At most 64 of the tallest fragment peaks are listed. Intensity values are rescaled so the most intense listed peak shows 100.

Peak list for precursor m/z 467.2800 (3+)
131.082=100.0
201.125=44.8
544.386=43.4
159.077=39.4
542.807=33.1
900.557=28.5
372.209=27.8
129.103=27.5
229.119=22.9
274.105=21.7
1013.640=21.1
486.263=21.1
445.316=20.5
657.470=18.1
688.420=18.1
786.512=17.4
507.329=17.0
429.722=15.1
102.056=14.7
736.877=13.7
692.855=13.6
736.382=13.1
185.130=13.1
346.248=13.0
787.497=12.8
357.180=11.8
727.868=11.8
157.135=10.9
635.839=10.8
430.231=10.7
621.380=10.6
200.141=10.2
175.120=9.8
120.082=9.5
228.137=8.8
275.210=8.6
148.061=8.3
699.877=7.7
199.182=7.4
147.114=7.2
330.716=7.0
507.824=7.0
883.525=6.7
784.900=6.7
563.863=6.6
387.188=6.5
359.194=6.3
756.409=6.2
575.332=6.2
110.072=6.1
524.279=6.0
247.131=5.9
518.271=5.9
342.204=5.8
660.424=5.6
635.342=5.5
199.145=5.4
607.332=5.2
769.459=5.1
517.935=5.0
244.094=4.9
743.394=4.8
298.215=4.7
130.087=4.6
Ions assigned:
ion	m/z
imm E	102.056
y1-H2O+	129.103
y1-NH3+	130.087
a2+	131.082
y1+	147.114
b2+	159.077
internal-VV	199.145
internal-AK	200.141
internal-DI-CO	201.125
internal-LN	228.137
internal-DI	229.119
internal-NE	244.094
b3+	274.105
y2+	275.210
internal-DIL	342.204
y3+	346.248
internal-LNE	357.180
a4+	359.194
b4+	387.188
y4+	445.316
y9++	507.329
y5+	544.386
y10++	563.863
y11++	621.380
y6+	657.470
y7+	786.512
y8-NH3+	883.525
y8+	900.557
y9+	1013.640
Suggested sequence: SADILNEIVVAKK, 99%
Modifications: none | Formula: C62H110N16O20 | Intensity explained: 61% | Cleavages seen: 11 of 12 | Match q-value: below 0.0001 | Taxon: Acididesulfobacillus acetoxydans | Neutral mass: 1398.818 Da | Residues whose order the peaks leave open: S1-A2

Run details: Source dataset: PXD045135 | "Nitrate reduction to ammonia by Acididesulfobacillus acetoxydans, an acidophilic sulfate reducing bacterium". Sample species: Acididesulfobacillus acetoxydans. Conditions of this sample: strain: DSM 29876; material: cells; medium: anoxic basal medium with glycerol and yeast extract; time: mid-exponential phase; treatment: sulfate as electron acceptor (20 mM sulfate). Digest: trypsin. Tandem mass spectra were obtained on Orbitrap Exploris 480 by means of HCD fragmentation.